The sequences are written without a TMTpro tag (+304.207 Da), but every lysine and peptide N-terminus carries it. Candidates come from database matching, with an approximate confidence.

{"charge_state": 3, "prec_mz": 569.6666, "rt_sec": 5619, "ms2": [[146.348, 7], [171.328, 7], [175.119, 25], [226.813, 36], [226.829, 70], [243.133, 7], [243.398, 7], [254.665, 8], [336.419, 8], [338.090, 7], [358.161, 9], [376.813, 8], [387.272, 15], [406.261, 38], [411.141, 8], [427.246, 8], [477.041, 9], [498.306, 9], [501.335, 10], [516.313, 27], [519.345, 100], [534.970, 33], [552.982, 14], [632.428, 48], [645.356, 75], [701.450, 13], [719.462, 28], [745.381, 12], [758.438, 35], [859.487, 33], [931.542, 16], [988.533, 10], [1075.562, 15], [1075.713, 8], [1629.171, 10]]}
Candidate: TLLSETLEEVLR, probability 99%
Mods: only the fixed ones; Chemical formula: C69[13C]7H132N16[15N]2O25; Theoretical neutral mass: 1705.9787 Da; Matched intensity: 67%; Bonds covered: 10 of 11; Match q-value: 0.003; Measured neutral mass: 1705.978 Da; Order taken from the database: V10-L11
Labelled peaks:
y1	175.119
int. LE	243.133
int. EEV	358.161
y3	387.272
b1	406.261
y4-H2O	498.306
b2-H2O	501.335
y4	516.313
b2	519.345
b3	632.428
y5	645.356
b4-H2O	701.450
b4	719.462
y6	758.438
y7	859.487
b6-H2O	931.542
y8	988.533
y9	1075.562

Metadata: The digestion used trypsin. Source instrument: Orbitrap Fusion Lumos.